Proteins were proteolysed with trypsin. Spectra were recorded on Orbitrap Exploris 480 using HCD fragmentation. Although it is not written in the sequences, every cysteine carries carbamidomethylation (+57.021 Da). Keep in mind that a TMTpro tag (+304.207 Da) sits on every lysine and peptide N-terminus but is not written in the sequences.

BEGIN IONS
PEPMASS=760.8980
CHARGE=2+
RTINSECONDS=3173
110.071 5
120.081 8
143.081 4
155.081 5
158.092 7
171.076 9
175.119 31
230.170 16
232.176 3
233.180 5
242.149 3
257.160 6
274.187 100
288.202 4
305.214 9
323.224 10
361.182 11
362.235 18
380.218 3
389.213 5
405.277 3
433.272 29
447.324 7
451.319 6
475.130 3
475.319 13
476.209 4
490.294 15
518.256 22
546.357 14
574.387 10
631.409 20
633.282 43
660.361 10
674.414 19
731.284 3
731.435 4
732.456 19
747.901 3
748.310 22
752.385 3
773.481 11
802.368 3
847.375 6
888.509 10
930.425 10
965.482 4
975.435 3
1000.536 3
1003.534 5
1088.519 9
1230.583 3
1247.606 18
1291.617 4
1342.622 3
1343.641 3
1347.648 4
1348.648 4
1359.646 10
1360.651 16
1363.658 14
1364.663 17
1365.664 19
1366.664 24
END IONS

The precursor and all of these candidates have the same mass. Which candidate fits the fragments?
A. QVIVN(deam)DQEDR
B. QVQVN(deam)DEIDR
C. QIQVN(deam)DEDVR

Answer: C

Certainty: confident
Ions assigned: 158.092 -> y1-NH3+, 175.119 -> y1+, 242.149 -> int IQ, 257.160 -> y2-NH3+, 274.187 -> y2+, 305.214 -> cleaved tag, 389.213 -> y3+, 405.277 -> a1+, 433.272 -> b1+, 475.130 -> int N(deam)DED, 518.256 -> y4+, 546.357 -> b2+, 633.282 -> y5+, 674.414 -> b3+, 731.284 -> y6-NH3+, 748.310 -> y6+, 752.385 -> precursor-NH3++, 773.481 -> b4+, 847.375 -> y7+, 888.509 -> b5+, 975.435 -> y8+, 1003.534 -> b6+, 1088.519 -> y9+, 1230.583 -> b8-NH3+, 1247.606 -> b8+